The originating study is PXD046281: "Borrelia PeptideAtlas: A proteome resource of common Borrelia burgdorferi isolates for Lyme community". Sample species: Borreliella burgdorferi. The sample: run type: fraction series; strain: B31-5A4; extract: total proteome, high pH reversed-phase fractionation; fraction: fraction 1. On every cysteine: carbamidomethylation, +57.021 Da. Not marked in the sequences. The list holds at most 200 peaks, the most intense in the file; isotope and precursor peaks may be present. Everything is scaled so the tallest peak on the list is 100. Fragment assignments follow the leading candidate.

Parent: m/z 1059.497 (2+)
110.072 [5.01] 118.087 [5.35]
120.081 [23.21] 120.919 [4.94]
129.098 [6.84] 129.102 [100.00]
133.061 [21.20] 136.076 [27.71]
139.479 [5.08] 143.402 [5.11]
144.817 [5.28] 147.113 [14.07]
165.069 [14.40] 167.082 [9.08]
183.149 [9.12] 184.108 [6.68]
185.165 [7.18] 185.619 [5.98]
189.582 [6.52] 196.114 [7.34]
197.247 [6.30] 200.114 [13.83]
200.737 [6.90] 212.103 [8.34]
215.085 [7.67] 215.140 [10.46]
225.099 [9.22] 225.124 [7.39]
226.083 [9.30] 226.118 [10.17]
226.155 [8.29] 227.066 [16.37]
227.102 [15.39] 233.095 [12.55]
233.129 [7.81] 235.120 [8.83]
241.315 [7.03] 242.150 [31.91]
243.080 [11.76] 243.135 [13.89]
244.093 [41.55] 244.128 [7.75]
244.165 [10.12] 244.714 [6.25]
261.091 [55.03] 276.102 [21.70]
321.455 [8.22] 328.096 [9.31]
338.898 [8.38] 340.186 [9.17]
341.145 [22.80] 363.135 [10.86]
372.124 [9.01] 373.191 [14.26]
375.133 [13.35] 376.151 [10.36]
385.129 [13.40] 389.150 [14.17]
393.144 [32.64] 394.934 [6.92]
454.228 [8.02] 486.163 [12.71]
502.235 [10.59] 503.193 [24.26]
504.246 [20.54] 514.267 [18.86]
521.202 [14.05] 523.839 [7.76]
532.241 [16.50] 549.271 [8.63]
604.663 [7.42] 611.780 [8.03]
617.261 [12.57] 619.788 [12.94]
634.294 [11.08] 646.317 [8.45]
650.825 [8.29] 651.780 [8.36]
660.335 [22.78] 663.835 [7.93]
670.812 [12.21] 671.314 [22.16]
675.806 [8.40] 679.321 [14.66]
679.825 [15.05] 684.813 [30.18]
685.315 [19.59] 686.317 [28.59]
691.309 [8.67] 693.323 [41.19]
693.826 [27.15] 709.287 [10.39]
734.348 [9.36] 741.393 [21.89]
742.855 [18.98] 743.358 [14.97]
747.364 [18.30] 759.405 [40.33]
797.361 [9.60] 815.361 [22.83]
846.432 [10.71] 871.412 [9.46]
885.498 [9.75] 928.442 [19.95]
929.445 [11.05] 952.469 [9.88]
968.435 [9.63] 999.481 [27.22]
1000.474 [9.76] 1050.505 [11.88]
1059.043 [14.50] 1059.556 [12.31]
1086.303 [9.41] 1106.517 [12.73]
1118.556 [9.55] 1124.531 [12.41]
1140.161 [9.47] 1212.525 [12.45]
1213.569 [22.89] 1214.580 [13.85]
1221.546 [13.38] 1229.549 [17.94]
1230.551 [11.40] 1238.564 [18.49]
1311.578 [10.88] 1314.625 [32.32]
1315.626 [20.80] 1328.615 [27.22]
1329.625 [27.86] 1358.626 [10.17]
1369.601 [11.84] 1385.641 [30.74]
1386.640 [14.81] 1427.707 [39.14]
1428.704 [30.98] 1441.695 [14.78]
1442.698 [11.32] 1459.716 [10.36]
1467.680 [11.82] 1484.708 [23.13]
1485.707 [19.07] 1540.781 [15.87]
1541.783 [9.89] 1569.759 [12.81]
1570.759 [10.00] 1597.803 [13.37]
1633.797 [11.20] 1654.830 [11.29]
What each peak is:
y1 +K	147.113
y4 +GFY	514.267
y6 +GD	686.317
y7 +E	815.361
y8 +I	928.442
y9 +A	999.481
y11 +DV	1213.569
y12 +T	1314.625
y13 +L	1427.707
y14 +L	1540.781
y15 +N	1654.830
b2 +M(+15.99)Q	276.102
b3 +S	363.135
b6 +TNL	691.309
y1-H2O	129.102
b2-CH4SO	212.103
parent-H2O 2+	1050.505
F immonium	120.081
Y immonium	136.076
y8 13C	929.445
y9 13C	1000.474
y11 13C	1214.580
y12 13C	1315.626
y13 13C	1428.704
y14 13C	1541.783
Call: M(+15.99)QSTNLLTDVAIEGDGFYK
Estimated confidence: 90%
PTMs: oxidation on M1
Formula: C92H144N22O33S
Theoretical neutral mass: 2116.9987 Da
Bonds covered: 13 of 18
Neutral mass: 2116.979 Da
Residues whose order the peaks leave open: M1-Q2, D9-V10, G14-D15, G16-Y18